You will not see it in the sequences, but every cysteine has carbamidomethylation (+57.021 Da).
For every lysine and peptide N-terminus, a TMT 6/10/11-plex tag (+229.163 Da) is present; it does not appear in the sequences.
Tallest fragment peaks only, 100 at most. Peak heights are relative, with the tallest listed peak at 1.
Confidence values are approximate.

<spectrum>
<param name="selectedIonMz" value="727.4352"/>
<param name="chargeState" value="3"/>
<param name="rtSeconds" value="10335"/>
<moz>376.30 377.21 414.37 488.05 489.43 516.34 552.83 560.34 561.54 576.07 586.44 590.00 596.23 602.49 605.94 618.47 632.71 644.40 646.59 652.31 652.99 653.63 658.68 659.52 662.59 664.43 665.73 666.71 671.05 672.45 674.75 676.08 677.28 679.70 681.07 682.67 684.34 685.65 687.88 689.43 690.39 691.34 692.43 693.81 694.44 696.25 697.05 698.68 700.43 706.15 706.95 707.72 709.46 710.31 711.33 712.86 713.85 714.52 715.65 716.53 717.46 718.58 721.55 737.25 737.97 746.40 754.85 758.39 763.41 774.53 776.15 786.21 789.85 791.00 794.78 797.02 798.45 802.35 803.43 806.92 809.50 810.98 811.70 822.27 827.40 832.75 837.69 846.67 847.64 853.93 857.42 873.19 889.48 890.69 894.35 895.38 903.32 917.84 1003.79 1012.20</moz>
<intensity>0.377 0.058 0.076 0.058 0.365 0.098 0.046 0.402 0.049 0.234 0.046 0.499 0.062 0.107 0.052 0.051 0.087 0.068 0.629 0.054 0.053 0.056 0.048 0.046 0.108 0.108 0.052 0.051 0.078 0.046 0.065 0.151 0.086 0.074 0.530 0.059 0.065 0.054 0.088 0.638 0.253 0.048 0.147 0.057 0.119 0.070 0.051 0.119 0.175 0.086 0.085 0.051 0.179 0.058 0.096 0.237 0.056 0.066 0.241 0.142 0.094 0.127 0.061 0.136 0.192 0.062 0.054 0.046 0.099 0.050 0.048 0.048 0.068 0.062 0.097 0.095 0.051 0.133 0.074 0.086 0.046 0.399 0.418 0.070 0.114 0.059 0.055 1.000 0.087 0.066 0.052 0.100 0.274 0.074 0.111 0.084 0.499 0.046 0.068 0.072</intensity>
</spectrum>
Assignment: LFLSHFGFLSLEALK
Match confidence: 99%
Mods: only the fixed ones
Monoisotopic mass: 2179.2811 Da
Error: +1.2 ppm
Share of listed intensity explained: 44%
Observed mass: 2179.284 Da
Stretches of unproven order: L1-H5, F6-G7, S10-L11
Peaks accounted for:
376.30: y1
377.21: y1+i
489.43: y2
516.34: b7^2
560.34: y3
561.54: y3+i
590.00: b8^2
646.59: b9^2
681.07: b10-18^2
689.43: y4
810.98: b12^2
827.40: b5
846.67: b13^2
889.48: y6
903.32: b14^2

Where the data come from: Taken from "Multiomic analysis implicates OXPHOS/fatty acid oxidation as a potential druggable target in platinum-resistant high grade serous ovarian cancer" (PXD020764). Sample origin: Homo sapiens. Sample details: material: cells; health: high grade serous ovarian cancer; extract: acetyl-lysine peptide enrichment (acetylome); multiplexed conditions: cell line pairs (platinum-sensitive and resistant), carboplatin 8 h, 24 h or vehicle, plus bridge channel. Proteolysis was carried out with trypsin. The mass spectrometer used was Orbitrap Fusion, with CID as the fragmentation method. Low-resolution MS/MS; allow 0.5 m/z on fragment masses.